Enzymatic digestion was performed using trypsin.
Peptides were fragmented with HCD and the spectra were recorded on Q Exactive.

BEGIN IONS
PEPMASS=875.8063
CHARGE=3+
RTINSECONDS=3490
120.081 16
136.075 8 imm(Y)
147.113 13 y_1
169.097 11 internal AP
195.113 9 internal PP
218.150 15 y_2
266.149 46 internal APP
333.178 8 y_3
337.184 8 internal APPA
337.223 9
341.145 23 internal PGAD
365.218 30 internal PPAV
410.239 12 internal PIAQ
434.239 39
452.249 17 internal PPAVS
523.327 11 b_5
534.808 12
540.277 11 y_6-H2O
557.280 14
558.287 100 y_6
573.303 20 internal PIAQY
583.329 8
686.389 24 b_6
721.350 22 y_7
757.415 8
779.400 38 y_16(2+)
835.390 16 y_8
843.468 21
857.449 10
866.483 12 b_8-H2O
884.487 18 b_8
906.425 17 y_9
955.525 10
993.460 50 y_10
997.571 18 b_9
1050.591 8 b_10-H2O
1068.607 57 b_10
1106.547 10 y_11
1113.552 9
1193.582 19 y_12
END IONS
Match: LPIAQYPTIAPPAVSISANYPGADAK
How sure: 99%
Elemental formula: C121H189N29O36
Calculated monoisotopic mass: 2624.3850 Da
Precursor error: +4.6 ppm
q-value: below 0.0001
Neutral mass: 2624.397 Da
Residues whose order the peaks leave open: L1-Q5, P7-T8, P11-V14, P21-A23